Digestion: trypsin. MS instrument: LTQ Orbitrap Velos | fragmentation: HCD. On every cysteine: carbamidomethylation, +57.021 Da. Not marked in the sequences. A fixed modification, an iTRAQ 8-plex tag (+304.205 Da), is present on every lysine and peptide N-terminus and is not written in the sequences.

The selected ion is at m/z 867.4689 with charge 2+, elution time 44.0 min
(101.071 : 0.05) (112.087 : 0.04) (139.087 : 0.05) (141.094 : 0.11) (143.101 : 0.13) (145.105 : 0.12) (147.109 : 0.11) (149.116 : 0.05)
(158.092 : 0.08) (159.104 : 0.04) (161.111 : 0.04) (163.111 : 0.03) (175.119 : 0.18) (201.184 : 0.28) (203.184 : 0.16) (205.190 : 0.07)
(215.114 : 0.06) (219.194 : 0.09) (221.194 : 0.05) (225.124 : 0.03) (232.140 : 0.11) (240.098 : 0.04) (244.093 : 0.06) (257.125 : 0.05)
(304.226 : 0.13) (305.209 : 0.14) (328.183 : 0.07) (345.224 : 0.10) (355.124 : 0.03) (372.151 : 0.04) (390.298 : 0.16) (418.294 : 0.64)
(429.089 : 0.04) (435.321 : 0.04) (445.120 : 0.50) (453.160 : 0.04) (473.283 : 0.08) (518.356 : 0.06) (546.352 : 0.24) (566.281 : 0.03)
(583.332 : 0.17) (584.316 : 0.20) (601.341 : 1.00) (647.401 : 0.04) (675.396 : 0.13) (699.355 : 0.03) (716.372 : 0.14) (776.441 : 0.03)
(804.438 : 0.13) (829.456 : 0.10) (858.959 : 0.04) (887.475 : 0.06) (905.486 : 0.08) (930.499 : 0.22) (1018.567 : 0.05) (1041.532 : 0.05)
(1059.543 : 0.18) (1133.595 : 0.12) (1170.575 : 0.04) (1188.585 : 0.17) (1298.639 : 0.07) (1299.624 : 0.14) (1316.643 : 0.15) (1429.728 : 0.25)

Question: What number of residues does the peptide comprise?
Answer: A total of 12 residues.

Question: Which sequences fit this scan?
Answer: LQEETLDQQLGR 0.99

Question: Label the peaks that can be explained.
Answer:
  101.071 imm(Q)
  112.087 imm(R-NH3)
  158.092 y1-NH3
  175.119 y1
  215.114 y2-NH3
  232.140 y2
  244.093 int DQ
  257.125 int QQ
  305.209 intact tag
  345.224 y3
  372.151 int DQQ
  390.298 a1
  418.294 b1
  473.283 y4
  518.356 a2
  546.352 b2
  584.316 y5-NH3
  601.341 y5
  647.401 a3
  675.396 b3
  716.372 y6
  776.441 a4
  804.438 b4
  829.456 y7
  858.959 p-NH3++
  887.475 b5-H2O
  905.486 b5
  930.499 y8
  1018.567 b6
  1041.532 y9-H2O
  1059.543 y9
  1133.595 b7
  1170.575 y10-H2O
  1188.585 y10
  1298.639 y11-H2O
  1299.624 y11-NH3
  1316.643 y11